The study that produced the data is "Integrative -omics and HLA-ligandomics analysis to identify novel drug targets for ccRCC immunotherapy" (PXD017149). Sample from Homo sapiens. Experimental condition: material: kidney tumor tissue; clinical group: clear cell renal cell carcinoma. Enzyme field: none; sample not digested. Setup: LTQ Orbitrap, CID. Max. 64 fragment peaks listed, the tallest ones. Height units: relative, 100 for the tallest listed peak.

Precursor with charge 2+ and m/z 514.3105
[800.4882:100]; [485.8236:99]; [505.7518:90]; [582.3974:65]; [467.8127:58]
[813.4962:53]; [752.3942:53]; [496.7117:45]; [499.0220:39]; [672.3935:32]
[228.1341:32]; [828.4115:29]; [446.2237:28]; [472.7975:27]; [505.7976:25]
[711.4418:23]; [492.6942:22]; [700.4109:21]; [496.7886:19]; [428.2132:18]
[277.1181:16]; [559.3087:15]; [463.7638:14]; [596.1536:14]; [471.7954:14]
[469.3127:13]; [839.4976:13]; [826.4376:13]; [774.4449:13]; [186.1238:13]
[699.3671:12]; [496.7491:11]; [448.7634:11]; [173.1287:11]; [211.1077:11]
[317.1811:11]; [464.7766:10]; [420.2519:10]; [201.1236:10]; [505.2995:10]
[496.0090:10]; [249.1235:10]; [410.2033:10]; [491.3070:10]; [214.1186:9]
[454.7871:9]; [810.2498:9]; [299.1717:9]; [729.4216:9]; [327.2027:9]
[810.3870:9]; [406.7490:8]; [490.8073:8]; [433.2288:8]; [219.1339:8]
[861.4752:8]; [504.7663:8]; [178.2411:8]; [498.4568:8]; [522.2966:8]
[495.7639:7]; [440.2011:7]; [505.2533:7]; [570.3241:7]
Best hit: VQKLLEQGL
Confidence in the match: 99%
Modified residues: none
Chemical formula: C46H82N12O14
Theoretical neutral mass: 1026.6073 Da
Share of listed intensity explained: 32%
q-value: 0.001
Source protein: Fatty acid synthase (FASN, P49327)
Location: 434-442
Taxon: Homo sapiens
Labelled peaks:
- y3, 317.1811
- y4, 446.2237
- y5, 559.3087
- y6, 672.3935
- y7, 800.4882
- y8++, 464.7766
- b2, 228.1341
- b4, 469.3127
- b5, 582.3974
- b6, 711.4418
- b7, 839.4976
- b7++, 420.2519
- b8++, 448.7634
- y3-H2O, 299.1717
- y4-H2O, 428.2132
- b2-NH3, 211.1077
- p-NH3++, 505.7976